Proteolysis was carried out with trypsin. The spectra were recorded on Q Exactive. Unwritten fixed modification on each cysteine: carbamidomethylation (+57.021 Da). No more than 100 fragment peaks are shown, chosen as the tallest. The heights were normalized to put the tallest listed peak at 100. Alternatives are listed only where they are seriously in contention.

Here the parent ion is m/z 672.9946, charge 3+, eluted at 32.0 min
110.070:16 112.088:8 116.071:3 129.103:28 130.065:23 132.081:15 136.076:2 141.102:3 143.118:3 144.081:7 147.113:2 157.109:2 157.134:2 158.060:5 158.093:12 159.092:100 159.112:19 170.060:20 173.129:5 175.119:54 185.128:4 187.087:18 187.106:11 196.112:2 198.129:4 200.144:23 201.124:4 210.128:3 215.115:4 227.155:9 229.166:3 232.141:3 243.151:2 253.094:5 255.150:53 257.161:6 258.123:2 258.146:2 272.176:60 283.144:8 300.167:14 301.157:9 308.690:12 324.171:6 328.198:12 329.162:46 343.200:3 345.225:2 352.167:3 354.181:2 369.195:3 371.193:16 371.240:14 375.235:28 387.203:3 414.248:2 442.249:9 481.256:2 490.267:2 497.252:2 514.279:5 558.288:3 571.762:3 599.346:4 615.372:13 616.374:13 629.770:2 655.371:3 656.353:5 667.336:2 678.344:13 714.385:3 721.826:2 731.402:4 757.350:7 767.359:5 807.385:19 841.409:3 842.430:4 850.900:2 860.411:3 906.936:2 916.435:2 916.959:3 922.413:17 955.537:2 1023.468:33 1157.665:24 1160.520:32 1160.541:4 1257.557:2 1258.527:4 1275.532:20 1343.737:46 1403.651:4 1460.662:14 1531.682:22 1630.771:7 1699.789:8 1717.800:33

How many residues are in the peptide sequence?
A total of 18 residues.

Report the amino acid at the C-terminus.
Arginine [R].

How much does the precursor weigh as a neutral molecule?
The m/z less the proton mass (1.00728), all multiplied by 3, is 2015.962 Da.

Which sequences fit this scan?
{"WLSVAGKDHTDESTDTVR": "99%"}

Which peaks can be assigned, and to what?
{"110.070": "H immonium", "112.088": "R-NH3 immonium", "157.109": "y1-H2O+", "158.093": "y1-NH3+", "159.092": "W immonium", "159.112": "int. SV-CO", "173.129": "int. LS-CO", "175.119": "y1+", "187.106": "int. SV", "201.124": "int. LS", "253.094": "int. DH", "257.161": "y2-NH3+", "258.146": "int. SVA", "272.176": "a2+", "369.195": "b3-H2O+", "375.235": "y3+", "387.203": "b3+", "490.267": "y4+", "571.762": "y10-H2O++", "678.344": "y6+", "721.826": "y13-H2O++", "757.350": "y14-H2O++", "807.385": "y7+", "906.936": "y17-H2O++", "922.413": "y8+", "1023.468": "y9+", "1160.520": "y10+", "1258.527": "y11-NH3+", "1403.651": "y12+", "1460.662": "y13+", "1630.771": "y15+", "1699.789": "y16-H2O+", "1717.800": "y16+"}